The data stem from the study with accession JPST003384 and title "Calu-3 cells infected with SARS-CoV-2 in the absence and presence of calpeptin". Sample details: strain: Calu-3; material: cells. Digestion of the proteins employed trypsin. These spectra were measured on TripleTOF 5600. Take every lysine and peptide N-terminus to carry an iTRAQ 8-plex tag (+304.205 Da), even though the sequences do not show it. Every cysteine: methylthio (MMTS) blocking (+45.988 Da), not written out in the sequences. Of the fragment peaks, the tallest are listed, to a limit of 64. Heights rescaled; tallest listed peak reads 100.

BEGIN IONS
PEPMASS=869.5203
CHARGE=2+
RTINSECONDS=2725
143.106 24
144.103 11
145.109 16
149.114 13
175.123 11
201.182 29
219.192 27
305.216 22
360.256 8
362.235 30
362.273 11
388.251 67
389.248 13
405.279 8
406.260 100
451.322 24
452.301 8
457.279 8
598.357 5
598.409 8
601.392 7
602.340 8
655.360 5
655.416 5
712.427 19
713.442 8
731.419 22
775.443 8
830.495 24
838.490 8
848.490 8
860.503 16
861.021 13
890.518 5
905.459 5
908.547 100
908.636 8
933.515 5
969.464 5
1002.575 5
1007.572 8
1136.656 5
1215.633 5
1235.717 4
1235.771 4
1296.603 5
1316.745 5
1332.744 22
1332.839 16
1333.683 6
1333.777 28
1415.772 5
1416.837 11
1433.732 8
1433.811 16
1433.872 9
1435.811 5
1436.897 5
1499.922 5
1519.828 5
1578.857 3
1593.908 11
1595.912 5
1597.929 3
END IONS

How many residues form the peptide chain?
Peptide length = 11 residues.

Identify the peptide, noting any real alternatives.
TPVEVPVGGFK
How sure: 99%
Other contenders: none close

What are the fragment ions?
b1	406.260
y6	908.547
y1	451.322
b5	830.495
b4	731.419
y4	712.427
parent-H2O^2+	860.503
parent-NH3^2+	861.021
y3	655.416
y8	1136.656
y9	1235.717

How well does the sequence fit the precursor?
Calc. m/z 869.5216, error -1.5 ppm.

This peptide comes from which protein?
Plectin (PLEC, Q15149), residues 3374 to 3384.